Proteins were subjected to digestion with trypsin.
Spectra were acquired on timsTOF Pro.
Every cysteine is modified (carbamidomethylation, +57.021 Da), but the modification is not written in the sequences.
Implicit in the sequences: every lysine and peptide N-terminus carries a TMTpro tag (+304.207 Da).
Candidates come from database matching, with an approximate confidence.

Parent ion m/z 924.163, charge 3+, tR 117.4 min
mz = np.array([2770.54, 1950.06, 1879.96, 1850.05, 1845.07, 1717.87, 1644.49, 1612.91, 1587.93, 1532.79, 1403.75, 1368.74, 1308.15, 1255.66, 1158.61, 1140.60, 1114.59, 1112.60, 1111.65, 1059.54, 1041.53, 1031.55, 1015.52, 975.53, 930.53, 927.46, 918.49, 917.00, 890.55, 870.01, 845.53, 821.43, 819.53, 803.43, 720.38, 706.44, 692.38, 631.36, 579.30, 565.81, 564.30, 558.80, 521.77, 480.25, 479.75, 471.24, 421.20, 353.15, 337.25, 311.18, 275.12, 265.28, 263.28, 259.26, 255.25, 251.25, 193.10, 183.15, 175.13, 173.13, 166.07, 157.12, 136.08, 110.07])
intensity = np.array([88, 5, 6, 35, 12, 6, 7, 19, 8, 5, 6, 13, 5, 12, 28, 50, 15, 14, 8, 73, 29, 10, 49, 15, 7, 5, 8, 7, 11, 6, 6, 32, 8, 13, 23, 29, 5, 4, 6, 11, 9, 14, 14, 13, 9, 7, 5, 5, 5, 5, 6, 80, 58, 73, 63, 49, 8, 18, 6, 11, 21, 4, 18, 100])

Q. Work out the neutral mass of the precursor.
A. 2769.467 Da, obtained as 3 × (m/z − 1.00728).

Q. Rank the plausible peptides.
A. SGDGVTHTVPIYEGYALPHAILR [99%]

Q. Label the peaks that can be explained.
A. imm H at 110.07; b8 at 1059.54; b9-H2O at 1140.60; b6 at 821.43; y6 at 706.44; b8-H2O at 1041.53; b9 at 1158.61; b5 at 720.38; y14 at 1612.91; imm Y at 136.08; y17^2 at 975.53; b11 at 1368.74; b6-H2O at 803.43; b10 at 1255.66; y8 at 890.55; a8 at 1031.55; b3 at 564.30; b7^2 at 479.75; y7 at 819.53; prec-NH3^3 at 918.49; b14 at 1717.87; y17 at 1950.06

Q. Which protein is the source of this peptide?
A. Actin, cytoplasmic 1 (ACTB, P48975), residues 155 to 177; the same sequence is also encoded elsewhere (other genes: 7).

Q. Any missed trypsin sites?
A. No missed sites.